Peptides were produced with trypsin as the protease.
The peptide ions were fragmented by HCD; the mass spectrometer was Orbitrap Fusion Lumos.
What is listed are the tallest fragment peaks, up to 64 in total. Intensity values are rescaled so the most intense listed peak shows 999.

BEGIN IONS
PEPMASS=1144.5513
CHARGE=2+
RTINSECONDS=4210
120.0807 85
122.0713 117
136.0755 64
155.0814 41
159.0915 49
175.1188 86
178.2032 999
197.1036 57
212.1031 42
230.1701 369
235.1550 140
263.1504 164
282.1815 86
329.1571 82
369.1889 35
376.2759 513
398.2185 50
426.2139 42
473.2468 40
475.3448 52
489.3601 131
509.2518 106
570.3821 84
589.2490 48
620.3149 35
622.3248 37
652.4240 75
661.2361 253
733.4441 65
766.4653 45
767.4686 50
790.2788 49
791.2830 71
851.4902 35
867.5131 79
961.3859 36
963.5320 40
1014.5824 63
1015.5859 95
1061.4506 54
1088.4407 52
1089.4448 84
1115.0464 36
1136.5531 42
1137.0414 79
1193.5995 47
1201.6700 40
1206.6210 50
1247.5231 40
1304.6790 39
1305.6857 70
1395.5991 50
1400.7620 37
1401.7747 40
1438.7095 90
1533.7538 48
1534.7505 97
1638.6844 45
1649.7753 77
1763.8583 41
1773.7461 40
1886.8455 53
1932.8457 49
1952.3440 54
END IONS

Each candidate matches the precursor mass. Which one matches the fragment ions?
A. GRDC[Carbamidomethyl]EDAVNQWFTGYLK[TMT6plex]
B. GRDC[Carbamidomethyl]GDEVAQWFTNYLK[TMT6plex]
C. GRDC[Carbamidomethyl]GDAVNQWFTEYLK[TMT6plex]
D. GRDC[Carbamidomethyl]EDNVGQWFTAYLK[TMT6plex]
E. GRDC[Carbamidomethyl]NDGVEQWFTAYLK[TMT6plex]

B, i.e. GRDC[Carbamidomethyl]GDEVAQWFTNYLK[TMT6plex]. Matched ions (b and y): 4 for A, 10 for B, 5 for C, 4 for D and 4 for E.

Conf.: secure, 99%
Explained peaks: 376.2759 y1; 230.1701 whole tag; 661.2361 b6; 489.3601 y2; 120.0807 imm(F); 329.1571 b3; 867.5131 y5; 652.4240 y3; 136.0755 imm(Y); 1014.5824 y6; 197.1036 b2-NH3; 1088.4407 b10; 790.2788 b7; 159.0915 imm(W); 766.4653 y4